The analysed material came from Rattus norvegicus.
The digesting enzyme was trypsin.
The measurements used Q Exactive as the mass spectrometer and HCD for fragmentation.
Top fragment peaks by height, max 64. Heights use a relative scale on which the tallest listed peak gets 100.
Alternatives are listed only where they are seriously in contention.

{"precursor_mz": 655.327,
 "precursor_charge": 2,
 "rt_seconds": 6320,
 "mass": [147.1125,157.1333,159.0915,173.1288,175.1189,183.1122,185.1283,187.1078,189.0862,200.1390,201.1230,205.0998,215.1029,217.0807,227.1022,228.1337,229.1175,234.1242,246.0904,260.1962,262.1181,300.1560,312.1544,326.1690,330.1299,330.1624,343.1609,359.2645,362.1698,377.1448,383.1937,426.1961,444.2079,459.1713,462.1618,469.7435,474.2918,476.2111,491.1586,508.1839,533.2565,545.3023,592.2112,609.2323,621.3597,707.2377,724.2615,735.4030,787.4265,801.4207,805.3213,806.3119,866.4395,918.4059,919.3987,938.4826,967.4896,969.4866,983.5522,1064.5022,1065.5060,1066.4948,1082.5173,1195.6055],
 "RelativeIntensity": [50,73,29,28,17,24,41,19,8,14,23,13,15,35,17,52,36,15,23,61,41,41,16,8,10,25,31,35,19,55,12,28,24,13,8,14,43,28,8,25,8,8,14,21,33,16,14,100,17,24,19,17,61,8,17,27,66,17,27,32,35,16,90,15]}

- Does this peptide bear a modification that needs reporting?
  Yes, it carries carbamylation on the N-terminus.

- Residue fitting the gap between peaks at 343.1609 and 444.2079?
  Here the gap is 101.0470, a match for threonine (T) with its residue mass of 101.0477.

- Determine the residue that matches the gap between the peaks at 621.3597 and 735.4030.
  They sit 114.0433 apart, and that matches asparagine (N) (residue mass 114.0429).

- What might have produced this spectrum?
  {"[Carbamyl]-ALDTMNFDVIK": "85%"}

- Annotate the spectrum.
  - y1, 147.1125
- int DV-CO, 187.1078
- int DT-CO, 189.0862
- a2, 200.1390
- int LD-CO, 201.1230
- int DV, 215.1029
- int DT, 217.0807
- b2, 228.1337
- int LD, 229.1175
- int NF-CO, 234.1242
- int MN, 246.0904
- y2, 260.1962
- int NF, 262.1181
- int LDT-H2O, 312.1544
- int LDT, 330.1624
- b3, 343.1609
- y3, 359.2645
- int FDV, 362.1698
- int NFD, 377.1448
- b4-H2O, 426.1961
- b4, 444.2079
- int DTMN, 462.1618
- y4, 474.2918
- int NFDV, 476.2111
- int MNFD, 508.1839
- y5, 621.3597
- y6, 735.4030
- y7, 866.4395
- y8, 967.4896
- y9-H2O, 1064.5022
- y9-H2O+i, 1065.5060
- y9, 1082.5173
- y10, 1195.6055

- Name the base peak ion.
  The peak at m/z 735.4030 comes from y6, that is, the last 6 residues (NFDVIK), charge 1+.